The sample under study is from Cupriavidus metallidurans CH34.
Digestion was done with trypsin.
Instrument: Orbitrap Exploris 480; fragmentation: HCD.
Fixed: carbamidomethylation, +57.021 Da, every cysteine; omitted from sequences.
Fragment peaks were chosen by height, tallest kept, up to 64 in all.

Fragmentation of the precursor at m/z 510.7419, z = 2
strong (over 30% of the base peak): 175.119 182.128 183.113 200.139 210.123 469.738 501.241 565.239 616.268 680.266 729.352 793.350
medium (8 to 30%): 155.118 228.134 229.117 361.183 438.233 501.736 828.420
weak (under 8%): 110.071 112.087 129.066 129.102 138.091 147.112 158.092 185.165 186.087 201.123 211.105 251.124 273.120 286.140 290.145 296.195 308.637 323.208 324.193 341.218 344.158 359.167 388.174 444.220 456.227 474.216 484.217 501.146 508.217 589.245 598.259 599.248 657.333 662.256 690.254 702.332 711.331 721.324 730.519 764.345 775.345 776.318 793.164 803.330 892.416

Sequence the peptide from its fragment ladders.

The uncharged mass of the precursor at m/z 510.7419 (2+) is 1019.469 Da.

y ladder from the C-terminus, baseline water + proton = 19.018:
y1 175.119: +156.101 = R
y2 290.145: +115.026 = D
y3 361.183: +71.038 = A
y4 508.217: +147.034 = M(+15.99)
y5 565.239: +57.022 = G
y6 680.266: +115.027 = D
y7 793.350: +113.084 = L/I
y8 892.416: +99.066 = V
Beyond the last y ion, up to the whole peptide (MH+): 128.06 = Q

b series read N-terminus first; origin at a proton (1.007):
b2 228.134: +227.127 = a gap (could be A + R, or L/I + N, or Q + V, in either order)
b3 341.218: +113.084 = L/I

The match is QVIDGM[Oxidation]ADR (calculated mass 1019.471 Da). Caveat: nothing in these steps tells L from I.

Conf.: 99%
Interpreted peaks: 175.119 y1+, 290.145 y2+, 361.183 y3+, 508.217 y4+, 565.239 y5+, 680.266 y6+, 793.350 y7+, 892.416 y8+, 228.134 b2+, 341.218 b3+, 158.092 y1-NH3+, 273.120 y2-NH3+, 344.158 y3-NH3+, 444.220 y4-CH4SO+, 501.241 y5-CH4SO+, 616.268 y6-CH4SO+, 662.256 y6-H2O+, 729.352 y7-CH4SO+, 775.345 y7-H2O+, 776.318 y7-NH3+, 388.174 y7-H2O++, 828.420 y8-CH4SO+, 210.123 b2-H2O+, 211.105 b2-NH3+, 323.208 b3-H2O+, 324.193 b3-NH3+, 438.233 b4-H2O+, 200.139 a2+, 501.736 parent-H2O++, 201.123 int. ID-CO, 229.117 int. ID, 286.140 int. IDG, 112.087 immonium R-NH3